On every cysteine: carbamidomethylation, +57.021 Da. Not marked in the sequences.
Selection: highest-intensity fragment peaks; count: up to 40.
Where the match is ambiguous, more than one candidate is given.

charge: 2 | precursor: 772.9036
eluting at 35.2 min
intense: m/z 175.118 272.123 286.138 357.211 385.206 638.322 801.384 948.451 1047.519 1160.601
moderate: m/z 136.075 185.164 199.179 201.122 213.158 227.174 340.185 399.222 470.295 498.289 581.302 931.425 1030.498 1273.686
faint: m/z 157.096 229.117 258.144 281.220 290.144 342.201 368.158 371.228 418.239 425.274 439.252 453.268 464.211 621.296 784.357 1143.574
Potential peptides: {"VGDILVFYGYKDR": "99%"}
PTMs: none
Elemental formula: C73H109N17O20
Theoretical neutral mass: 1543.8035 Da
Precursor error: -7.0 ppm
Bonds covered: 11 of 12
Order not shown by the fragments: V1-G2
Ion assignments: immonium Y at 136.08; b2 at 157.10; y1 at 175.12; internal LV-CO at 185.16; internal IL-CO at 199.18; internal DI-CO at 201.12; internal LV at 213.16; internal IL at 227.17; internal DI at 229.12; b3 at 272.12; internal GDI at 286.14; y2 at 290.14; internal DIL at 342.20; a4 at 357.21; internal FYG at 368.16; b4 at 385.21; internal GDIL at 399.22; y3 at 418.24; internal GYKD at 464.21; a5 at 470.30; b5 at 498.29; y4 at 581.30; y5-NH3 at 621.30; y5 at 638.32; y6-NH3 at 784.36; y6 at 801.38; y7-NH3 at 931.43; y7 at 948.45; y8-NH3 at 1030.50; y8 at 1047.52; y9-NH3 at 1143.57; y9 at 1160.60; y10 at 1273.69

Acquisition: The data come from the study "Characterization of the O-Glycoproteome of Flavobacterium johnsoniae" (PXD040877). The biological material was derived from Flavobacterium johnsoniae UW101. Conditions of this sample: strain: UW101; material: soluble fraction; extract: SDS-PAGE gel bands, trypsin digest. The protein sample was treated with trypsin for digestion. Instrument: Orbitrap Fusion Lumos.